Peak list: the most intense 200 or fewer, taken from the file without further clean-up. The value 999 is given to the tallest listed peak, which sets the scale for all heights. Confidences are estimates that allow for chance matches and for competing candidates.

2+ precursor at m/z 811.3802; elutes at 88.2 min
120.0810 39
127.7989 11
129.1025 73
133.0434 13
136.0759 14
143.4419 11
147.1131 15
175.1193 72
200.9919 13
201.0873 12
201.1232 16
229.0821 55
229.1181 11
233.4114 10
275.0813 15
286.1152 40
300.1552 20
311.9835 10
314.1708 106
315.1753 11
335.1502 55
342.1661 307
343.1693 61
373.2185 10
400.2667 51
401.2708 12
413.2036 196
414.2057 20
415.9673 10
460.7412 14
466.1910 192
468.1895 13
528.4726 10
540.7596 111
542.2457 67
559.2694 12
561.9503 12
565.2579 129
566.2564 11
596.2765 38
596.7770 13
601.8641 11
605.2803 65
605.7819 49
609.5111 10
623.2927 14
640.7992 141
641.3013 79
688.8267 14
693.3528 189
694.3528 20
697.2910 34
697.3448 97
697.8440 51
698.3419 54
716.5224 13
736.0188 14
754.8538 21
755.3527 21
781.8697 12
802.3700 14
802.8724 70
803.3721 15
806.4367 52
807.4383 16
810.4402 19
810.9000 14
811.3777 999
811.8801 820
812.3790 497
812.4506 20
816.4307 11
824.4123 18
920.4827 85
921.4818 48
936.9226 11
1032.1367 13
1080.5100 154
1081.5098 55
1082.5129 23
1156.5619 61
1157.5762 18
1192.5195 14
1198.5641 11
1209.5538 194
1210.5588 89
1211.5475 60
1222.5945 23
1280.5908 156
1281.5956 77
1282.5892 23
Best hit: [+42.0106]-ADLAEC[+57.0215]NIKVMC[+57.0215]R (99%)
Modified residues: acetylation on the N-terminus, carbamidomethylation on C6 and carbamidomethylation on C12; Molecular formula: C65H112N20O22S3; Protein: Kinesin-1 heavy chain (KIF5B, P33176); Species: Homo sapiens; Precursor neutral mass: 1620.746 Da; Residues the ladder does not order: none
Marked peaks: 133.04 immonium C(cam), 175.12 y1, 201.09 a2, 201.12 DL-28 internal, 229.08 b2, 229.12 DL internal, 275.08 C[+57.0215]N internal, 300.16 DLA internal, 314.17 a3, 315.18 a3 M+1, 335.15 y2, 342.17 b3, 343.17 b3 M+1, 413.20 b4, 414.21 b4 M+1, 460.74 y7^2+, 466.19 y3, 540.76 y8^2+, 542.25 b5, 565.26 y4, 566.26 y4 M+1, 596.28 y9-18^2+, 596.78 y9-18^2+ M+1, 605.28 y9^2+, 605.78 y9^2+ M+1, 640.80 y10^2+, 641.30 y10^2+ M+1, 688.83 y11-17^2+, 693.35 y5, 694.35 y5 M+1, 697.34 y11^2+, 697.84 y11^2+ M+1, 698.34 y11^2+ M+2, 754.85 y12^2+, 755.35 y12^2+ M+1, 802.37 prec-18^2+, 802.87 prec-17^2+, 803.37 prec-17^2+ M+1, 806.44 y6, 807.44 y6 M+1, 811.38 prec^2+, 811.88 prec^2+ M+1, 812.38 prec^2+ M+2, 920.48 y7, 921.48 y7 M+1, 1080.51 y8, 1081.51 y8 M+1, 1082.51 y8 M+2, 1156.56 b10, 1192.52 y9-17, 1209.55 y9, 1210.56 y9 M+1, 1280.59 y10, 1281.60 y10 M+1, 1282.59 y10 M+2

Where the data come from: The analysed material came from Homo sapiens. Recorded for this sample: strain: K562; material: cytoplasmic fraction; extract: total protein; method: nanoLC-MS/MS Q Exactive Plus, data-dependent; fraction: unfractionated. The peptides result from digestion with trypsin. The method of fragmentation was HCD.